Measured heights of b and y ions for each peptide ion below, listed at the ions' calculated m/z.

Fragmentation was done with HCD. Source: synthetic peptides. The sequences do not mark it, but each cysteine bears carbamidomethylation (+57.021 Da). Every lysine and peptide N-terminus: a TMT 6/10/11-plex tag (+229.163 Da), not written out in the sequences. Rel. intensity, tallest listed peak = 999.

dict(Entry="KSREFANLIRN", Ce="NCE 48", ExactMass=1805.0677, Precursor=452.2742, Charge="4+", mz=[646.380, 515.330, 431.256, 402.246, 294.218, 289.162, 320.539, 337.734, 589.358, 553.840, 480.306, 133.061, 277.525, 629.373, 415.784, 700.410, 369.562, 506.645, 759.464, 468.950], i=[999, 688, 639, 606, 524, 410, 311, 311, 311, 279, 262, 229, 229, 213, 147, 147, 115, 115, 115, 82], ion=["b7^2+", "y4", "b7^3+", "y3", "b1^2+", "y2", "b4^3+", "b2^2+", "b6^2+", "b5^2+", "b4^2+", "y1", "b3^3+", "y5", "b3^2+", "y6", "b5^3+", "b9^3+", "b9^2+", "b8^3+"])

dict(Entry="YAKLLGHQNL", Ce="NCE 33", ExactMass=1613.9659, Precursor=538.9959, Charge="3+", mz=[552.863, 621.392, 524.352, 467.810, 685.421, 246.145, 132.102, 411.268, 374.203, 393.234, 511.262, 1104.718, 568.284, 611.877, 742.443, 934.613], i=[999, 909, 360, 180, 120, 80, 60, 60, 50, 20, 20, 20, 10, 10, 10, 10], ion=["b6^2+", "b7^2+", "b5^2+", "b4^2+", "b8^2+", "y2", "y1", "b3^2+", "y3", "b1", "y4", "b6", "y5", "y9^2+", "b9^2+", "b4"])

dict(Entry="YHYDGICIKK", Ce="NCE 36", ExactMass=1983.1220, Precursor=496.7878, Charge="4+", mz=[503.828, 530.292, 588.881, 646.394, 404.695, 393.234, 433.206, 423.812, 265.650, 367.270, 531.306, 376.276, 865.404, 560.370, 727.926, 808.383, 347.182, 693.356, 733.534, 978.488, 489.748, 1006.648, 569.763, 846.618], i=[999, 809, 609, 519, 460, 420, 380, 250, 240, 240, 230, 150, 140, 130, 100, 70, 50, 30, 30, 30, 20, 20, 10, 10], ion=["y4^2+", "b2", "y6^2+", "y7^2+", "b4^2+", "b1", "b5^2+", "y3^2+", "b2^2+", "y2^2+", "y9^3+", "y1", "b5", "y5^2+", "y8^2+", "b4", "b3^2+", "b3", "y2", "b6", "b6^2+", "y4", "b7^2+", "y3"])

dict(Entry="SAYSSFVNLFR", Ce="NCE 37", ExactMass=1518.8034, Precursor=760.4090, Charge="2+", mz=[175.119, 872.435, 725.367, 1085.547, 317.202, 388.239, 971.504, 969.515, 1203.616, 551.303, 1132.579, 638.335, 882.483, 1198.631, 1345.699, 322.187, 549.314, 435.271, 795.451, 648.383], i=[999, 919, 679, 619, 579, 529, 450, 400, 380, 370, 360, 260, 190, 190, 190, 160, 140, 120, 120, 90], ion=["y1", "b6", "b5", "b8", "b1", "b2", "b7", "y8", "y10", "b3", "y9", "b4", "y7", "b9", "b10", "y2", "y4", "y3", "y6", "y5"])

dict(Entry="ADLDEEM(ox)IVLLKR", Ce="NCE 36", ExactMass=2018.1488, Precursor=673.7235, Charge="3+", mz=[644.345, 902.430, 416.234, 773.388, 175.119, 758.545, 857.613, 1049.466, 301.207, 688.413, 485.852, 529.318, 429.310, 923.026, 970.697, 645.461, 802.468, 379.776, 532.377, 559.370, 1162.550, 266.692, 323.234, 623.891, 859.982, 745.926, 1261.618], i=[999, 818, 672, 563, 545, 309, 309, 291, 218, 200, 182, 182, 145, 145, 145, 127, 127, 109, 91, 91, 73, 54, 54, 54, 54, 36, 36], ion=["b4", "b6", "b2", "b5", "y1", "y4", "y5", "b7", "b1", "y9^2+", "y6^2+", "b3", "y5^2+", "b12^2+", "y6", "y3", "y11^2+", "y4^2+", "y2", "y7^2+", "b8", "y2^2+", "y3^2+", "y8^2+", "y12^2+", "y10^2+", "b9"])

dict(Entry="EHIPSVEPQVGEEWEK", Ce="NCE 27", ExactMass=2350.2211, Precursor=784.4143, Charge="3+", mz=[609.356, 1006.504, 496.272, 376.276, 1021.552, 691.398, 505.318, 511.279, 1105.573, 820.440, 892.509, 623.835, 359.213, 397.224, 1330.684, 793.441, 949.483, 559.806, 665.846, 446.758, 988.484, 1233.631, 1246.663, 305.182, 673.369, 353.708, 706.409], i=[999, 589, 490, 450, 420, 370, 290, 260, 210, 170, 130, 120, 110, 110, 110, 100, 100, 90, 90, 50, 50, 40, 40, 30, 30, 20, 20], ion=["b3", "y6", "b2", "y1", "b7", "y3", "y2", "b7^2+", "y7", "y4", "b6", "b9^2+", "b1", "b5^2+", "y9", "b5", "y5", "b8^2+", "y9^2+", "b6^2+", "b15^2+", "y8", "b9", "b3^2+", "b10^2+", "b4^2+", "b4"])

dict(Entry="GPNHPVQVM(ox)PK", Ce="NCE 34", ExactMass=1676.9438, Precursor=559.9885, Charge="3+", mz=[473.328, 635.346, 318.177, 480.267, 416.237, 498.287, 529.801, 620.364, 376.276, 366.703, 522.310, 719.432, 424.249, 847.491, 603.319, 831.467, 237.168, 287.192, 310.686, 384.244, 946.559, 959.526], i=[999, 599, 500, 500, 450, 290, 180, 150, 130, 120, 100, 90, 80, 80, 60, 50, 40, 30, 30, 20, 10, 10], ion=["y2", "b4", "b4^2+", "b7^2+", "b6^2+", "b3", "b8^2+", "y3", "y1", "b5^2+", "y7^2+", "y4", "y5^2+", "y5", "b9^2+", "b6", "y2^2+", "b1", "y3^2+", "b2", "y6", "b7"])

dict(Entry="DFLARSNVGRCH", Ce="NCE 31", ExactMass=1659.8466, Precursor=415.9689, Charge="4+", mz=[517.285, 345.197, 492.266, 156.077, 528.759, 449.256, 529.230, 439.560, 502.600, 585.301, 605.350], i=[999, 845, 615, 538, 538, 384, 384, 230, 230, 154, 77], ion=["b7^2+", "b1", "b2", "y1", "y9^2+", "b10^3+", "y4", "y11^3+", "b11^3+", "y10^2+", "b3"])

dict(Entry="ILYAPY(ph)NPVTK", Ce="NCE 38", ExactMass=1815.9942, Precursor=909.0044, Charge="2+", mz=[343.254, 456.338, 619.402, 690.439, 477.323, 673.445, 376.276, 1127.570, 787.492, 1198.607, 564.289, 1144.564, 576.392, 1030.521, 1361.670, 1474.754, 599.807, 1340.685], i=[999, 979, 849, 699, 659, 529, 500, 240, 110, 100, 60, 60, 40, 40, 40, 30, 10, 10], ion=["b1", "b2", "b3", "b4", "y2", "y4", "y1", "y7", "b5", "y8", "y7^2+", "b7", "y3", "b6", "y9", "y10", "y8^2+", "b9"])

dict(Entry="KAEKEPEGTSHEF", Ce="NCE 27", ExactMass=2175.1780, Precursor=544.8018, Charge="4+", mz=[582.340, 628.026, 425.274, 553.329, 671.040, 873.006, 500.639, 166.086, 295.129, 432.188, 903.384, 519.647, 829.490], i=[999, 859, 210, 180, 110, 110, 100, 90, 80, 50, 30, 20, 20], ion=["b10^3+", "b11^3+", "b5^3+", "b9^3+", "b12^3+", "b10^2+", "b7^3+", "y1", "y2", "y3", "y8", "b8^3+", "b9^2+"])

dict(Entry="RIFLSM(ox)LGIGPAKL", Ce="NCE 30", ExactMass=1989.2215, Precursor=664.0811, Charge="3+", mz=[714.471, 657.450, 638.886, 582.344, 667.397, 329.228, 357.739, 497.291, 553.833, 884.577, 489.360, 560.397, 827.555, 1163.681, 1276.765, 414.281, 423.774, 499.334, 997.661, 1333.786, 442.792, 751.442, 993.575, 380.258, 386.271, 759.508, 846.540, 1106.659, 323.716, 616.368, 646.424], i=[999, 709, 689, 669, 639, 380, 270, 230, 200, 190, 160, 130, 100, 70, 70, 60, 40, 40, 40, 40, 30, 30, 30, 20, 20, 20, 20, 20, 10, 10, 10], ion=["y5", "y4", "b9^2+", "b8^2+", "b10^2+", "y4^2+", "y5^2+", "b6^2+", "b7^2+", "y7", "y2", "y3", "y6", "b8", "b9", "y6^2+", "b5^2+", "y8^2+", "y8", "b10", "y7^2+", "b12^2+", "b6", "b4^2+", "b1", "b4", "b5", "b7", "b3^2+", "y10^2+", "b3"])

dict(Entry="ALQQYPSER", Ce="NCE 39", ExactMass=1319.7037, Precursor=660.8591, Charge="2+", mz=[175.119, 670.409, 301.207, 542.350, 414.291, 833.472, 488.246, 1020.511, 651.310, 907.427, 779.368, 1146.599, 304.162, 391.194, 1017.557], i=[999, 839, 719, 519, 460, 380, 360, 200, 180, 160, 130, 110, 70, 30, 30], ion=["y1", "b4", "b1", "b3", "b2", "b5", "y4", "y8", "y5", "y7", "y6", "b8", "y2", "y3", "b7"])

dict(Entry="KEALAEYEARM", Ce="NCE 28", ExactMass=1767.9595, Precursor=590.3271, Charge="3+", mz=[377.197, 696.892, 550.839, 358.739, 450.800, 394.258, 632.371, 486.318, 669.302, 732.411, 869.382, 294.218, 1053.503, 150.058, 798.345, 982.466, 506.239, 1182.546], i=[999, 979, 579, 410, 350, 300, 280, 230, 150, 150, 100, 90, 80, 70, 60, 60, 40, 40], ion=["y3", "b8^2+", "b6^2+", "b2^2+", "b4^2+", "b3^2+", "b7^2+", "b5^2+", "y5", "b9^2+", "y7", "b1^2+", "y9", "y1", "y6", "y8", "y4", "y10"])

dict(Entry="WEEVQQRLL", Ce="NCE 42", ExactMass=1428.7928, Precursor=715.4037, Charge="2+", mz=[674.335, 773.403, 545.292, 416.250, 901.462, 756.473, 593.314, 885.515, 1014.558, 401.287, 1029.520, 245.186, 529.346, 657.404, 132.102, 649.856], i=[999, 509, 400, 330, 290, 230, 200, 180, 160, 110, 110, 90, 90, 80, 40, 20], ion=["b3", "b4", "b2", "b1", "b5", "y6", "b7^2+", "y7", "y8", "y3", "b6", "y2", "y4", "y5", "y1", "b8^2+"])